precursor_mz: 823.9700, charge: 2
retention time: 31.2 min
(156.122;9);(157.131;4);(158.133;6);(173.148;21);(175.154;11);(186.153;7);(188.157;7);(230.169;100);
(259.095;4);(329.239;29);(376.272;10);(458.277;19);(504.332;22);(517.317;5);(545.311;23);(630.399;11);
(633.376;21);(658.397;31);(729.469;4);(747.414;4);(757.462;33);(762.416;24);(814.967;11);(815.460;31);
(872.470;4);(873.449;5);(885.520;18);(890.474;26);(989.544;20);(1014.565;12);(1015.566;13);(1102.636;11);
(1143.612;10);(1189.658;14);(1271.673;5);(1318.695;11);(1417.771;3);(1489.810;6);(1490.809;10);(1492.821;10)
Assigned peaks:
230.169	whole tag
329.239	b1
376.272	y1
458.277	b2
504.332	y2
517.317	a3
545.311	b3
630.399	a4
633.376	y3
658.397	b4
729.469	a5
757.462	b5
762.416	y4
814.967	precursor-H2O++
815.460	precursor-NH3++
872.470	y5-H2O
873.449	y5-NH3
885.520	b6
890.474	y5
989.544	y6
1014.565	b7
1015.566	b7 13C
1102.636	y7
1143.612	b8
1189.658	y8
1271.673	b9
1318.695	y9
Interpretation: (tmt)-VESLVQEEQK(tmt)
Est. probability: 99%
Chemical formula: C66[13C]8H125N15[15N]2O24
Calculated monoisotopic mass: 1645.9292 Da
Precursor error: -2.3 ppm
Matched intensity: 83%
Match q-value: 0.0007
Residues whose order the peaks leave open: none

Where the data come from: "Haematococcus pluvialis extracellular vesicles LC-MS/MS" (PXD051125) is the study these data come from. Sample details: organism: Haematococcus pluvialis; material: extracellular vesicles from culture medium; treatment: high light (350 µmol/m2/s) and sodium acetate (45 mM) stress; extract: exosome protein extraction kit, tryptic peptides; method: TMT labelling, HPLC fractionation, LC-MS/MS. Peptides were produced with trypsin as the protease.